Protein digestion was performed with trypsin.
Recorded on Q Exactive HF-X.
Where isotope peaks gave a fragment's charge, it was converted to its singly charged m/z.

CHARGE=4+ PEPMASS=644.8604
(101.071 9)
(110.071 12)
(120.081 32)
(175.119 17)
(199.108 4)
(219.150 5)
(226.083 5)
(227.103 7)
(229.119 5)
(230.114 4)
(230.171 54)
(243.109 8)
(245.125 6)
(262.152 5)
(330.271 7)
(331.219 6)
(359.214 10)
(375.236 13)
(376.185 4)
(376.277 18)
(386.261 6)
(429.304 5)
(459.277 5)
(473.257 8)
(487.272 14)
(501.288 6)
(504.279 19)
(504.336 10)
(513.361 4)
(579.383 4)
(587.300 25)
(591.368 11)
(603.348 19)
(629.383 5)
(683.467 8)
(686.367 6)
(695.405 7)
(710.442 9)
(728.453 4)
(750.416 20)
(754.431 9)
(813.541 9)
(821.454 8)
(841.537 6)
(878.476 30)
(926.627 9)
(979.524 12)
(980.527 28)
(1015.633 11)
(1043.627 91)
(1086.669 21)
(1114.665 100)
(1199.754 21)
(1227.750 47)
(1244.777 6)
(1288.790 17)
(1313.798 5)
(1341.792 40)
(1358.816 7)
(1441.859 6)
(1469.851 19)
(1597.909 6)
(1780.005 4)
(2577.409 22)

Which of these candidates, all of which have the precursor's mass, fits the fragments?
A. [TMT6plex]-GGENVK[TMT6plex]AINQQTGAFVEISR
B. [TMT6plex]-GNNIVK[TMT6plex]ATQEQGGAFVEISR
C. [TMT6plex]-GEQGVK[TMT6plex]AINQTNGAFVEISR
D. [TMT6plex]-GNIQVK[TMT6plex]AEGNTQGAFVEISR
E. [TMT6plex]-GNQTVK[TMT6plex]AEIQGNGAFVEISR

Answer: A

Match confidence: very strong, 99%
Fragment matches:
175.119 y1
262.152 y2
375.236 y3
504.279 y4
603.348 y5
750.416 y6
821.454 y7
878.476 y8
979.524 y9
473.257 b3
587.300 b4
686.367 b5
1043.627 b6
1114.665 b7
1227.750 b8
1341.792 b9
1469.851 b10
1597.909 b11
245.125 y2-NH3
1015.633 a6
1086.669 a7
1199.754 a8
1313.798 a9
1441.859 a10
229.119 int(VE)
230.114 int(QT)
243.109 int(NQ)
376.185 int(FVE)
429.304 int(K[TMT6plex]A)
101.071 Q immonium
120.081 F immonium
230.171 cleaved tag